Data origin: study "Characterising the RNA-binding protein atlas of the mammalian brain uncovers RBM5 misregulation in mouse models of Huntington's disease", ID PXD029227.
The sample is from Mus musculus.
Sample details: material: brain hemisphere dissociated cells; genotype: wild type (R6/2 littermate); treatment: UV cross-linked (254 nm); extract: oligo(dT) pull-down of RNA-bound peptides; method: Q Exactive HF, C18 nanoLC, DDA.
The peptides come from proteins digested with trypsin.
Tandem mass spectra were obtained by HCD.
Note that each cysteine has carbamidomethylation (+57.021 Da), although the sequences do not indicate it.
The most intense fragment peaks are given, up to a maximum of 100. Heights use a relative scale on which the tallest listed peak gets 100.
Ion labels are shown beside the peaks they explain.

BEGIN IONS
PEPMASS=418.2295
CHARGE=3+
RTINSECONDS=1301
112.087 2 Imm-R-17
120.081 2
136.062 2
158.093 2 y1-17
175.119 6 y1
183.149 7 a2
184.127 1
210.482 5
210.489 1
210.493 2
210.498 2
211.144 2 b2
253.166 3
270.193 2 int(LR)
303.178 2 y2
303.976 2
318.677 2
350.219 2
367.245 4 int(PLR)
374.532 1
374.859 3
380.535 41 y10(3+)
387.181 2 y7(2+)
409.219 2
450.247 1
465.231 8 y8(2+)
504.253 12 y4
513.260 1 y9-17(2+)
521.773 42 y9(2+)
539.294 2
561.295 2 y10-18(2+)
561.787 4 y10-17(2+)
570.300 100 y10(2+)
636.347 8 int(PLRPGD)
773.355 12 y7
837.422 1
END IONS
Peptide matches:
1) LPLRPGDSNQR, probability 99%
PTMs: none | Chemical formula: C52H89N19O17 | Precursor error: -1.4 ppm | Share of listed intensity explained: 88% | Bond coverage: 7 of 10 | Protein: non-specific serine/threonine protein kinase (Lmtk3, A0A3B2WCD2) | Observed mass: 1251.667 Da | Order taken from the database: P5-D7, S8-N9